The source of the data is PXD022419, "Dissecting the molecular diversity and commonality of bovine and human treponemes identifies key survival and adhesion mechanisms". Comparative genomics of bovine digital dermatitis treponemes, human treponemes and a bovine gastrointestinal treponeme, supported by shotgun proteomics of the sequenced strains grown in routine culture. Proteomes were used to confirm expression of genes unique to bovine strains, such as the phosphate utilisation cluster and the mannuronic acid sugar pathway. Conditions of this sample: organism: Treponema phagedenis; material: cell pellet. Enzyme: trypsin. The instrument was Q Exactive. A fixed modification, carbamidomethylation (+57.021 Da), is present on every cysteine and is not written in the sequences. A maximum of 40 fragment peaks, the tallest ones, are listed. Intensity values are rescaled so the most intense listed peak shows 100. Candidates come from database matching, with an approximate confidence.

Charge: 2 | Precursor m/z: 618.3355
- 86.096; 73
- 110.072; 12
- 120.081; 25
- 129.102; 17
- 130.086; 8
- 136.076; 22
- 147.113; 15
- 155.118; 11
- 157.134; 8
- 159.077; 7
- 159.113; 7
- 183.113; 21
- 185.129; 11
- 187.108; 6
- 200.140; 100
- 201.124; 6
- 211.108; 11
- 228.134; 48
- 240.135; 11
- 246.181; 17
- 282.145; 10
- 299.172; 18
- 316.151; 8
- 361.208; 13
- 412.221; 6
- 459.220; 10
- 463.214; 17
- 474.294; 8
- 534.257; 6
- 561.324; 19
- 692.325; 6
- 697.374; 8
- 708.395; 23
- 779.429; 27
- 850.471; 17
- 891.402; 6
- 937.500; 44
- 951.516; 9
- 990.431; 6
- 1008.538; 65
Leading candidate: NLASAAFSLDVK
How sure: 99%
Modified residues: none; Molecular formula: C55H90N14O18; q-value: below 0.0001; Stretches of unproven order: N1-L2
Labelled peaks:
  86.096 imm L/I
  120.081 imm F
  129.102 y1-H2O
  130.086 y1-NH3
  147.113 y1
  157.134 int LA-CO
  159.077 int AS
  183.113 int SL-H2O
  185.129 int LA
  200.140 a2
  201.124 int SL
  211.108 b2-NH3
  228.134 b2
  246.181 y2
  282.145 b3-NH3
  299.172 b3
  316.151 int SLD
  361.208 y3
  474.294 y4
  561.324 y5
  708.395 y6
  779.429 y7
  850.471 y8
  937.500 y9
  1008.538 y10